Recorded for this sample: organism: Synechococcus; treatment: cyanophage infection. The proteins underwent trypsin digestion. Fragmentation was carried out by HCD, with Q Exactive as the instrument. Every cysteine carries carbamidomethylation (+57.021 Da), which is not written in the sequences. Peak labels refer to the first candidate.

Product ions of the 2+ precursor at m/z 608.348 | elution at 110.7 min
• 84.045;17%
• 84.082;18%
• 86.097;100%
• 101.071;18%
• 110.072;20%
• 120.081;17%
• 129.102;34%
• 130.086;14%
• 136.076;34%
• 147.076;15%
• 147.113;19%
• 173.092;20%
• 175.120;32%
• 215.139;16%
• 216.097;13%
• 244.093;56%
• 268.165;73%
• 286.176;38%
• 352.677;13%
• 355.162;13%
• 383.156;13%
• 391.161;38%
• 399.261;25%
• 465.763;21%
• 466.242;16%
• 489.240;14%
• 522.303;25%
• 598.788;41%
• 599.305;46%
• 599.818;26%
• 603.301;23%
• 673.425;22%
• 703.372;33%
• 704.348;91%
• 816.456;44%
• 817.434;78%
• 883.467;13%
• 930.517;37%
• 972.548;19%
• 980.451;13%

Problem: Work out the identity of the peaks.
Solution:
m/z 175.120: y1
m/z 466.242: y3
m/z 603.301: y4
m/z 704.348: y5
m/z 352.677: y5++
m/z 817.434: y6
m/z 930.517: y7
m/z 465.763: y7++
m/z 522.303: y8++
m/z 173.092: b2
m/z 286.176: b3
m/z 399.261: b4
m/z 268.165: b3-H2O
m/z 215.139: int(TL)
m/z 84.045: imm Q-NH3
m/z 86.097: imm L/I
m/z 101.071: imm Q
m/z 110.072: imm H
m/z 136.076: imm Y

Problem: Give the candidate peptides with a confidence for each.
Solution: ATLLITHYQR (95%)

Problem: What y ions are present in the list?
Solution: y1, y3, y4, y5, y6, y7 and y8.